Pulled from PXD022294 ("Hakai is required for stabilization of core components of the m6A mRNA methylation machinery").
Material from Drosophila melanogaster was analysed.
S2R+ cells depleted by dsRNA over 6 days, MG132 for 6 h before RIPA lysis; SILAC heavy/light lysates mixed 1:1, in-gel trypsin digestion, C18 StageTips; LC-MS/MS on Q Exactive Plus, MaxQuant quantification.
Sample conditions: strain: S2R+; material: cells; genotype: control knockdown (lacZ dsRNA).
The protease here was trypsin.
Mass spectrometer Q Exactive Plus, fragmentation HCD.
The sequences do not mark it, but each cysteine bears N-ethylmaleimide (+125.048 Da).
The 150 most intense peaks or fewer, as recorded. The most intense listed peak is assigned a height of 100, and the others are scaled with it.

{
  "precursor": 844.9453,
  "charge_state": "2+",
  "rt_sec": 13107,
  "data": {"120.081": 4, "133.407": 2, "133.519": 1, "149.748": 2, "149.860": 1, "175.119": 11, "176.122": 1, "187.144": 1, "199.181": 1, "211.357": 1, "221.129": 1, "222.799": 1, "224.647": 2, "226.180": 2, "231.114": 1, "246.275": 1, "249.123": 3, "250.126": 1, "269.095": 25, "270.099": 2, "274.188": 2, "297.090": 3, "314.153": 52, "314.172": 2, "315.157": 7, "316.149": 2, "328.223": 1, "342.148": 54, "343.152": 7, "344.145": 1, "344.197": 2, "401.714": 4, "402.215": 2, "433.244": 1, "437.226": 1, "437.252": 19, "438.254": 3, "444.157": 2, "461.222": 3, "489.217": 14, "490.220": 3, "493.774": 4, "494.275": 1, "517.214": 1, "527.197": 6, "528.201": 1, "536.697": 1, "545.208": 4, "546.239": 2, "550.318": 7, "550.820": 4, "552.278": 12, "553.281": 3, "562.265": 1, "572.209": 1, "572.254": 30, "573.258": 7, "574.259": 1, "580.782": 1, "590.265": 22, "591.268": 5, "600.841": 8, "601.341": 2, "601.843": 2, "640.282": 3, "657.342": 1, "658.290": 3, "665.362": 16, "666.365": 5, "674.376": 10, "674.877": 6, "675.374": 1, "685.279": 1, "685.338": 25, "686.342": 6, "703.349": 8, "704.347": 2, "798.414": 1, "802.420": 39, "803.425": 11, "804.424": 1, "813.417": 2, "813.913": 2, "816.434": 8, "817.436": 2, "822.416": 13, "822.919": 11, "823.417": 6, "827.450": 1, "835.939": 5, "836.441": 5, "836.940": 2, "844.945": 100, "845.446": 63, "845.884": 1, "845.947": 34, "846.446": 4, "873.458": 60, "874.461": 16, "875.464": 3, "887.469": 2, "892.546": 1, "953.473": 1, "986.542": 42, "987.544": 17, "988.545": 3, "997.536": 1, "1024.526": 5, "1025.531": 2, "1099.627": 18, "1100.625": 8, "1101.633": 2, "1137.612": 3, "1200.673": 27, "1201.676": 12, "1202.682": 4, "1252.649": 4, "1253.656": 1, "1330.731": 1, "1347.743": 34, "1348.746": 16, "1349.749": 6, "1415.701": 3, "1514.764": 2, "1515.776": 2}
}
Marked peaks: 844.945 (p(2+)), 845.446 (p(2+) M+1), 873.458 (y7), 342.148 (b2), 314.153 (a2), 986.542 (y8), 802.420 (y6), 1347.743 (y11), 845.947 (p(2+) M+2), 572.254 (b4-H2O), 1200.673 (y10), 685.338 (b5-H2O), 590.265 (b4), 437.252 (y3), 1099.627 (y9), 987.544 (y8 M+1), 1348.746 (y11 M+1), 665.362 (y5), 874.461 (y7 M+1), 489.217 (b3), 1201.676 (y10 M+1), 552.278 (y4), 803.425 (y6 M+1), 175.119 (y1), 674.376 (y11(2+)), 1100.625 (y9 M+1), 703.349 (b5), 600.841 (y10(2+)), 816.434 (b6), 573.258 (b4-H2O M+1), 550.318 (y9(2+)), 315.157 (a2 M+1), 343.152 (b2 M+1), 1349.749 (y11 M+2), 686.342 (b5-H2O M+1), 674.877 (y11(2+) M+1), 1024.526 (b8), 835.939 (p-H2O(2+)), 591.268 (b4 M+1), 666.365 (y5 M+1), 836.441 (p-H2O(2+) M+1), 550.820 (y9(2+) M+1), 120.081 (Imm-F), 1252.649 (b10), 1202.682 (y10 M+2), 493.774 (y8(2+)), 846.446 (p(2+) M+3), 401.714 (y6(2+)), 249.123 (int(FT)), 875.464 (y7 M+2), 1137.612 (b9), 553.281 (y4 M+1), 988.545 (y8 M+2), 438.254 (y3 M+1), 461.222 (a3), 490.220 (b3 M+1), 1415.701 (b11), 836.940 (p-H2O(2+) M+2), 274.188 (y2), 1101.633 (y9 M+2), 1025.531 (b8 M+1), 1514.764 (b12), 1515.776 (b12 M+1), 817.436 (b6 M+1), 601.341 (y10(2+) M+1), 887.469 (b7), 704.347 (b5 M+1), 402.215 (y6(2+) M+1), 601.843 (y10(2+) M+2), 675.374 (y11(2+) M+2), 494.275 (y8(2+) M+1), 804.424 (y6 M+2), 1253.656 (b10 M+1), 231.114 (int(FT-H2O)), 574.259 (b4-H2O M+2), 250.126 (int(FT) M+1), 176.122 (y1 M+1), 221.129 (int(FT-CO)), 328.223 (int(TLL))
Matches:
  CIFTLLAHLDYVR	99%
Modifications: only the fixed ones | Chemical formula: C79H121N19O20S | Monoisotopic mass: 1687.8756 Da | Precursor error: +0.3 ppm | Matched intensity: 88% | Protein's organism: Drosophila melanogaster | Residues the ladder does not order: C1-I2